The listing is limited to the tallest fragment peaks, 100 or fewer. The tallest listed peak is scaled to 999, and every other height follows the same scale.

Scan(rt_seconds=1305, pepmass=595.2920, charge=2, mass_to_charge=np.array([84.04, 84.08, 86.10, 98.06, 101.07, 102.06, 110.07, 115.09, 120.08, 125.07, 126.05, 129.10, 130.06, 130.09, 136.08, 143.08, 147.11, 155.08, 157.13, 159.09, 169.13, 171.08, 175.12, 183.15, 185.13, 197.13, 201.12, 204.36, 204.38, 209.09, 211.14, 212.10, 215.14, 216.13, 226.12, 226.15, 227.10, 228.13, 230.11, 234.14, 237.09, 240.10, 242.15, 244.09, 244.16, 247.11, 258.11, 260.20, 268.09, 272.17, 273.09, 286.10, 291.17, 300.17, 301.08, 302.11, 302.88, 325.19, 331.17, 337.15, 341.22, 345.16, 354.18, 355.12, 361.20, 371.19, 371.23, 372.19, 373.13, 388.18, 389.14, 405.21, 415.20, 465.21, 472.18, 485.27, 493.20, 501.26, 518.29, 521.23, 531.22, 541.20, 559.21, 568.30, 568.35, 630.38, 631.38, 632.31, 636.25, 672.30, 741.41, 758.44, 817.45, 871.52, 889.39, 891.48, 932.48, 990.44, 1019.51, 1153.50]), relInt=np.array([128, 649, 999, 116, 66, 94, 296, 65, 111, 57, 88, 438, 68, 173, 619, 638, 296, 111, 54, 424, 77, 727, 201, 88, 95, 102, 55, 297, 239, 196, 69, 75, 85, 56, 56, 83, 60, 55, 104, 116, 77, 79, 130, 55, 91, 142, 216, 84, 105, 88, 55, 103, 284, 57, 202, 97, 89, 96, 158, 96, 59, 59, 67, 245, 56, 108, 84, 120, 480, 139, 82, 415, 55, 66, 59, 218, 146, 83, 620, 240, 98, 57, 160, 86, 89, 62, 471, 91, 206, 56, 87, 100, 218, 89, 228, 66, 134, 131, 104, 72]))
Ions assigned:
84.08 imm(K-NH3)
86.10 imm(L/I)
129.10 y_1-H2O
130.09 y_1-NH3
143.08 a_2
147.11 y_1
159.09 imm(W)
171.08 b_2
216.13 y_2-H2O
228.13 int(LN)
230.11 a_3
234.14 y_2
240.10 b_3-H2O
258.11 b_3
272.17 int(WI-CO)
291.17 y_3
300.17 int(WI)
302.11 int(DW)
341.22 int(ILN)
355.12 b_4-H2O
372.19 int(LNGS)
373.13 b_4
388.18 y_4-NH3
389.14 int(SDW)
405.21 y_4
415.20 int(DWI)
501.26 y_5-NH3
518.29 y_5
531.22 a_5
541.20 b_5-H2O
559.21 b_5
631.38 y_6
672.30 b_6
817.45 y_7
932.48 y_8
1019.51 y_9
Suggested sequence: (+26)-SGSDWILNGSK
ID confidence: probable
PTMs: an acetaldehyde adduct on the N-terminus; Backbone bonds with an ion: 9 of 10; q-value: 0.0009; Protein: Long-chain specific acyl-CoA dehydrogenase, mitochondrial (Acadl, P51174); Taxon: Mus musculus; Measured neutral mass: 1188.569 Da; Residues whose order the peaks leave open: S1-G2

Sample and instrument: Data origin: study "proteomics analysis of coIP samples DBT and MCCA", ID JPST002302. The material is from Mus musculus. Conditions of this sample: genotype: wild type; treatment: anti-MCCA antibody pull-down. The protein sample was treated with trypsin for digestion. These are HCD spectra acquired on Q Exactive.